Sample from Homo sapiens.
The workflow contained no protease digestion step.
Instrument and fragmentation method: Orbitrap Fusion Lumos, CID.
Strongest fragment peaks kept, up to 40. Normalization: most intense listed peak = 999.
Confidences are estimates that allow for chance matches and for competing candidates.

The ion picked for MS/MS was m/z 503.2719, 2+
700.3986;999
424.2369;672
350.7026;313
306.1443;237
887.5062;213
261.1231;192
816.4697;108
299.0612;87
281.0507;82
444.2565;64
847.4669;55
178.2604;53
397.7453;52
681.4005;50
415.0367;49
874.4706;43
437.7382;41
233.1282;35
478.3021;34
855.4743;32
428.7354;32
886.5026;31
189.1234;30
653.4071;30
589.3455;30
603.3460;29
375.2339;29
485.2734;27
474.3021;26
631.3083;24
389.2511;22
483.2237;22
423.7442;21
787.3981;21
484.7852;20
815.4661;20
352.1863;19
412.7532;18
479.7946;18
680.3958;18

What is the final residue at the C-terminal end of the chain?
L/I, leucine or isoleucine.

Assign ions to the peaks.
306.14 → b3
350.70 → y6^2
375.23 → y3
424.24 → y7^2
474.30 → y4
603.35 → y5
631.31 → b6
700.40 → y6
847.47 → y7

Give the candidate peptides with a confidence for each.
SAFPEVRSL (99%)

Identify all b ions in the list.
b3 and b6.